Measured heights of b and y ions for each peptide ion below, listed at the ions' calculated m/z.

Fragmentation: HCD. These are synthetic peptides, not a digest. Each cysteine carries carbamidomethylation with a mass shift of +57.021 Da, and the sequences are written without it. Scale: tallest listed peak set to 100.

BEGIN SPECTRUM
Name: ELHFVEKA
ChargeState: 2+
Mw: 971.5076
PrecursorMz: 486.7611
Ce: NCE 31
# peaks
365.698 100.0% = y6²⁺
380.193 90.0% = b3
218.150 72.0% = y2
730.388 56.0% = y6
442.237 54.0% = b7²⁺
593.329 42.0% = y5
527.261 40.0% = b4
626.330 36.0% = b5
END SPECTRUM

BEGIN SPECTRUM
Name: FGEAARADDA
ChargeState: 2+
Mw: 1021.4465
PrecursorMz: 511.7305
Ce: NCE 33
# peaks
875.385 100.0% = y9
689.321 70.0% = y7
205.097 57.0% = b2
818.379 51.0% = b8
618.284 37.0% = y6
334.140 19.0% = b3
547.247 12.0% = y5
632.315 5.0% = b6
405.177 4.0% = b4
933.406 4.0% = b9
467.207 3.0% = b9²⁺
703.352 1.0% = b7
END SPECTRUM

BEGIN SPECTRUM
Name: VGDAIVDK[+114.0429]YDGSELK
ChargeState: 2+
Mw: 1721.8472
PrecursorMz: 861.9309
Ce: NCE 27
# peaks
1267.616 100.0% = y10
1168.548 81.0% = y9
343.161 44.0% = b4
811.383 36.0% = y7
456.245 35.0% = b5
1053.521 30.0% = y8
272.124 25.0% = b3
389.239 22.0% = y3
1380.701 22.0% = y11
147.113 21.0% = y1
648.320 21.0% = y6
533.293 20.0% = y5
555.314 19.0% = b6
634.312 16.0% = y10²⁺
812.397 15.0% = y14²⁺
726.372 14.0% = y12²⁺
690.854 13.0% = y11²⁺
260.197 11.0% = y2
1451.738 11.0% = y12
912.479 10.0% = b8
END SPECTRUM

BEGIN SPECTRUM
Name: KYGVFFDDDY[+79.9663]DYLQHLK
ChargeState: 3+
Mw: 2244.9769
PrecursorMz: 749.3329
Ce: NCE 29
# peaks
899.872 100.0% = y13²⁺
638.398 83.3% = y5
397.256 60.6% = y3
1087.473 54.5% = b9
1445.530 54.5% = b11
147.113 51.5% = y1
525.314 50.0% = y4
1050.443 50.0% = b16²⁺
801.462 40.9% = y6
1059.448 28.8% = y16²⁺
595.324 24.2% = b5
448.255 22.7% = b4
826.337 22.7% = y12²⁺
916.489 22.7% = y7
857.419 21.2% = b7
977.917 21.2% = y15²⁺
260.197 19.7% = y2
401.235 19.7% = y6²⁺
292.166 18.2% = b2
637.776 18.2% = y9²⁺
742.392 15.1% = b6
END SPECTRUM

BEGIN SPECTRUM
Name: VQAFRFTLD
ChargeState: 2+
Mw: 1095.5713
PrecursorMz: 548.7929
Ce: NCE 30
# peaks
869.452 100.0% = y7
228.134 38.0% = b2
798.414 16.0% = y6
850.457 12.0% = b7
247.129 9.0% = y2
997.510 9.0% = y8
299.171 7.0% = b3
134.045 5.0% = y1
425.732 5.0% = b7²⁺
651.346 4.0% = y5
963.541 3.0% = b8
499.259 2.0% = y8²⁺
602.341 2.0% = b5
749.409 2.0% = b6
375.208 1.0% = b6²⁺
END SPECTRUM

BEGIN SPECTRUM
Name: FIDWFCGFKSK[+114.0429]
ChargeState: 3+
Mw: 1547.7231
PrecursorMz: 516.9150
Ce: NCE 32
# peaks
840.403 100.0% = y6
680.373 97.0% = y5
623.351 78.0% = y4
987.472 65.0% = y7
261.156 55.0% = y1
376.187 39.0% = b3
476.283 35.0% = y3
348.188 34.0% = y2
420.705 14.0% = y6²⁺
494.239 14.0% = y7²⁺
562.266 9.0% = b4
644.795 9.0% = b10²⁺
709.334 8.0% = b5
1288.578 3.0% = y9
312.179 2.0% = y4²⁺
1173.551 2.0% = y8
END SPECTRUM

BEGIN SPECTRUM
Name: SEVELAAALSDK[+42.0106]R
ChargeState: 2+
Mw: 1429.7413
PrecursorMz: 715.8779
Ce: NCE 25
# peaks
802.442 100.0% = y7
873.479 94.0% = y8
731.405 78.0% = y6
547.283 66.0% = y4
660.367 60.0% = y5
986.563 34.0% = y9
445.193 31.0% = b4
771.388 29.0% = b8
629.314 27.0% = b6
700.351 26.0% = b7
217.082 25.0% = b2
1115.605 24.0% = y10
558.277 23.0% = b5
460.251 21.0% = y3
316.150 19.0% = b3
345.224 16.0% = y2
884.472 13.0% = b9
1214.674 6.0% = y11
607.841 5.0% = y11²⁺
175.119 4.0% = y1
971.504 4.0% = b10
493.785 2.0% = y9²⁺
END SPECTRUM

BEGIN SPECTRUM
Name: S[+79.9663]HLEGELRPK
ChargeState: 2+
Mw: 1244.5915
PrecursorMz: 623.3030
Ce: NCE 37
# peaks
828.457 100.0% = y7
941.541 64.0% = y8
699.415 58.0% = y6
513.351 32.0% = y4
305.065 30.0% = b2
244.166 20.0% = y2
642.393 8.0% = y5
400.267 5.0% = y3
539.804 5.0% = y9²⁺
418.149 4.0% = b3
147.113 3.0% = y1
547.191 2.0% = b4
END SPECTRUM

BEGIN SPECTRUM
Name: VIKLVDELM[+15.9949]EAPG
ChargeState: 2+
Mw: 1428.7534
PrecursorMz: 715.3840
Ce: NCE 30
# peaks
173.092 100.0% = y2
1257.676 13.0% = b11
910.561 8.0% = b8
244.129 6.0% = y3
213.160 5.0% = b2
553.407 5.0% = b5
341.255 4.0% = b3
454.339 4.0% = b4
529.302 4.0% = b9²⁺
668.434 4.0% = b6
797.477 4.0% = b7
1057.596 4.0% = b9
1186.639 4.0% = b10
455.784 2.0% = b8²⁺
593.823 2.0% = b10²⁺
END SPECTRUM

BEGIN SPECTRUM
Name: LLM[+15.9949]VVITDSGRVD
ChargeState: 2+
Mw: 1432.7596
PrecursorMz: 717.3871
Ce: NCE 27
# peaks
862.427 100.0% = y8
961.495 80.0% = y9
749.342 68.0% = y7
374.211 57.0% = b3
1060.563 51.0% = y10
473.279 42.0% = b4
572.348 38.0% = b5
604.303 32.0% = y11²⁺
533.268 28.0% = y5
227.175 20.0% = b2
1207.599 20.0% = y11
648.295 19.0% = y6
685.432 17.0% = b6
134.045 13.0% = y1
650.868 8.0% = b12²⁺
446.236 7.0% = y4
660.845 7.0% = y12²⁺
END SPECTRUM

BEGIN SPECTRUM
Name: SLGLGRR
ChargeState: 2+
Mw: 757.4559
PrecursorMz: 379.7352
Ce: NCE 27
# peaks
558.347 100.0% = y5
175.119 78.9% = y1
201.123 62.0% = b2
279.677 42.3% = y5²⁺
371.229 40.8% = b4
336.219 39.4% = y6²⁺
258.145 35.2% = b3
584.352 26.8% = b6
388.242 21.1% = y3
251.166 7.0% = y4²⁺
501.326 7.0% = y4
END SPECTRUM

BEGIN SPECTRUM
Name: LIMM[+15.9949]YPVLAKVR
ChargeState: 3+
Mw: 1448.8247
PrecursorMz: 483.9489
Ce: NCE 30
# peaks
782.525 100.0% = y7
612.336 54.0% = y10²⁺
473.298 49.0% = y8²⁺
391.766 39.0% = y7²⁺
546.815 37.0% = y9²⁺
227.175 36.0% = b2
945.588 36.0% = y8
586.404 35.0% = y5
175.119 17.0% = y1
668.878 12.0% = y11²⁺
402.282 10.0% = y3
685.472 10.0% = y6
274.187 9.0% = y2
668.315 7.0% = b5
1092.623 5.0% = y9
293.705 4.0% = y5²⁺
237.163 2.0% = y4²⁺
343.240 2.0% = y6²⁺
358.216 2.0% = b3
505.251 2.0% = b4
765.367 2.0% = b6
END SPECTRUM

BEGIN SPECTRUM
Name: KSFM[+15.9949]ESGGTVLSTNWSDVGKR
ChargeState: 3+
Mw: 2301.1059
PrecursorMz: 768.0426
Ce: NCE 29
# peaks
661.363 100.0% = y6
1040.472 77.8% = b10
175.119 66.7% = y1
847.442 66.7% = y7
941.403 66.7% = b9
1149.565 55.6% = y10
961.485 50.0% = y8
459.304 44.4% = y4
1062.533 38.9% = y9
631.828 27.8% = y11²⁺
531.770 22.2% = y9²⁺
575.286 22.2% = y10²⁺
1153.556 22.2% = b11
1262.649 22.2% = y11
360.235 16.7% = y3
471.205 16.7% = b9²⁺
481.246 16.7% = y8²⁺
574.331 16.7% = y5
577.282 16.7% = b11²⁺
840.356 16.7% = b8
1087.513 16.7% = y20²⁺
424.225 11.1% = y7²⁺
520.740 11.1% = b10²⁺
681.362 5.6% = y12²⁺
788.908 5.6% = y15²⁺
END SPECTRUM

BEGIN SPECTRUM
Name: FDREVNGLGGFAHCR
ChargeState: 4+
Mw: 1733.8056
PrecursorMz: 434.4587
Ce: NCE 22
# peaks
402.682 100.0% = y7²⁺
487.735 30.0% = y9²⁺
544.756 16.0% = y10²⁺
529.920 15.0% = y14³⁺
818.379 13.0% = b7
647.315 12.0% = b5
459.224 11.0% = y8²⁺
374.171 8.0% = y6²⁺
472.209 8.0% = y3
548.246 8.0% = b4
543.246 7.0% = y4
804.357 7.0% = y7
381.182 5.0% = b6²⁺
491.577 5.0% = y13³⁺
324.161 4.0% = b5²⁺
335.150 4.0% = y2
345.661 4.0% = y5²⁺
236.608 3.0% = y3²⁺
274.627 3.0% = b4²⁺
306.485 3.0% = y8³⁺
409.693 3.0% = b7²⁺
268.790 2.0% = y7³⁺
272.126 2.0% = y4²⁺
263.103 1.0% = b2
761.358 1.0% = b6
END SPECTRUM